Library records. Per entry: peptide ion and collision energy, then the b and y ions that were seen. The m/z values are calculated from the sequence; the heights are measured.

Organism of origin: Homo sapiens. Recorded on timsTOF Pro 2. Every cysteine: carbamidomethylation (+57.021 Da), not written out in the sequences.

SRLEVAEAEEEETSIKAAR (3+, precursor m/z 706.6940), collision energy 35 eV
BEGIN PEAKS
317.193 (28.71) y3
373.730 (47.22) y7(2+)
393.211 (66.65) b7(2+)
428.730 (44.43) b8(2+)
438.251 (47.22) y8(2+)
445.288 (41.67) y4
486.267 (41.67) b4
493.251 (54.64) b9(2+)
502.772 (57.42) y9(2+)
557.772 (21.30) b10(2+)
558.372 (37.04) y5
567.293 (10.19) y10(2+)
585.336 (36.11) b5
622.294 (38.89) b11(2+)
631.815 (10.19) y11(2+)
645.404 (22.22) y6
656.373 (52.78) b6
667.333 (43.53) y12(2+)
686.815 (27.78) b12(2+)
746.452 (32.40) y7
767.373 (9.26) y14(2+)
785.415 (52.78) b7
856.452 (11.11) b8
875.495 (25.00) y8
881.429 (62.94) y16(2+)
937.971 (62.94) y17(2+)
985.495 (100.00) b9
1004.537 (40.75) y9
1114.537 (37.96) b10
1133.580 (9.26) y10
1243.580 (36.11) b11
1262.622 (19.45) y11
1333.659 (9.26) y12
1372.623 (40.75) b12
END PEAKS

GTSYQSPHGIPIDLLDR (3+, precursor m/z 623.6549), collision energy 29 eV
BEGIN PEAKS
290.146 (13.75) y2
403.230 (52.49) y3
409.172 (43.75) b4
421.243 (81.25) y7(2+)
516.314 (26.25) y4
563.270 (26.25) b11(2+)
574.825 (26.25) y10(2+)
623.351 (58.74) y11(2+)
631.341 (83.74) y5
666.867 (66.26) y12(2+)
730.896 (12.50) y13(2+)
744.425 (16.25) y6
812.428 (66.26) y14(2+)
841.478 (100.00) y7
855.944 (13.75) y15(2+)
858.374 (12.50) b8
954.562 (12.50) y8
1011.583 (35.01) y9
1332.727 (12.50) y12
END PEAKS

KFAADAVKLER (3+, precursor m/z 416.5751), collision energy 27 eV
BEGIN PEAKS
273.174 (35.25) y4(2+)
304.162 (33.98) y2
347.208 (7.05) b3
416.240 (31.42) b8(2+)
417.246 (64.11) y3
418.245 (10.25) b4
451.259 (45.51) y8(2+)
533.272 (14.10) b5
545.341 (100.00) y4
604.309 (30.13) b6
644.409 (29.49) y5
715.446 (39.75) y6
830.473 (48.71) y7
831.472 (6.41) b8
901.510 (36.55) y8
972.547 (7.69) y9
END PEAKS

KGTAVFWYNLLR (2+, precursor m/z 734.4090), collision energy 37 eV
BEGIN PEAKS
358.208 (12.66) b4
401.287 (27.86) y3
457.277 (30.37) b5
515.330 (68.36) y4
604.345 (93.65) b6
678.393 (100.00) y5
790.425 (58.25) b7
864.473 (39.23) y6
953.488 (13.93) b8
1011.541 (67.09) y7
1110.609 (44.31) y8
1180.615 (25.32) b10
1181.647 (44.31) y9
1282.694 (26.59) y10
1339.716 (27.86) y11
END PEAKS

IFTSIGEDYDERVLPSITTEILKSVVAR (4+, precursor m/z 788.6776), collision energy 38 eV
BEGIN PEAKS
330.214 (73.73) y6(2+)
345.224 (27.49) y3
386.756 (33.74) y7(2+)
443.298 (30.00) y8(2+)
507.819 (13.75) y9(2+)
531.325 (51.27) y5
608.867 (26.25) y11(2+)
659.420 (100.00) y6
757.451 (42.50) y14(2+)
772.504 (73.73) y7
885.588 (33.74) y8
1202.658 (75.00) y21(2+)
1216.726 (36.25) y11
1295.690 (36.25) y23(2+)
1395.748 (13.75) y25(2+)
1513.895 (13.75) y14
END PEAKS

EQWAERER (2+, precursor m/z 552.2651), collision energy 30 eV
BEGIN PEAKS
258.108 (100.00) b2
304.162 (20.51) y2
460.263 (38.45) y3
589.305 (49.56) y4
660.342 (20.51) y5
929.411 (9.40) b7
974.480 (39.31) y7
END PEAKS

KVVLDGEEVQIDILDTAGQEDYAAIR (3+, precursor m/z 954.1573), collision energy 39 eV
BEGIN PEAKS
288.203 (82.23) y2
327.239 (26.66) b3
359.240 (50.00) y3
430.277 (83.35) y4
435.732 (71.09) b8(2+)
440.323 (97.75) b4
483.238 (92.24) y8(2+)
485.266 (56.69) b9(2+)
549.295 (25.56) b10(2+)
555.350 (33.33) b5
593.341 (48.88) y5
597.791 (50.00) y11(2+)
605.838 (45.56) b11(2+)
612.372 (37.77) b6
655.305 (64.45) y12(2+)
663.351 (31.10) b12(2+)
708.367 (28.88) y6
711.847 (36.67) y13(2+)
719.893 (100.00) b13(2+)
741.414 (11.11) b7
776.435 (57.76) b14(2+)
837.410 (60.01) y7
870.457 (31.10) b8
884.472 (72.22) b16(2+)
919.991 (24.44) b17(2+)
946.473 (82.23) y17(2+)
948.502 (64.45) b18(2+)
965.469 (81.10) y8
969.525 (25.56) b9
1012.531 (68.90) b19(2+)
1022.490 (85.55) y9
1093.527 (56.69) y10
1097.584 (23.33) b10
1194.575 (23.33) y11
1251.616 (26.66) b23(2+)
1309.602 (61.13) y12
1325.695 (23.33) b12
1422.686 (26.66) y13
1438.779 (45.56) b13
1551.863 (11.11) b14
END PEAKS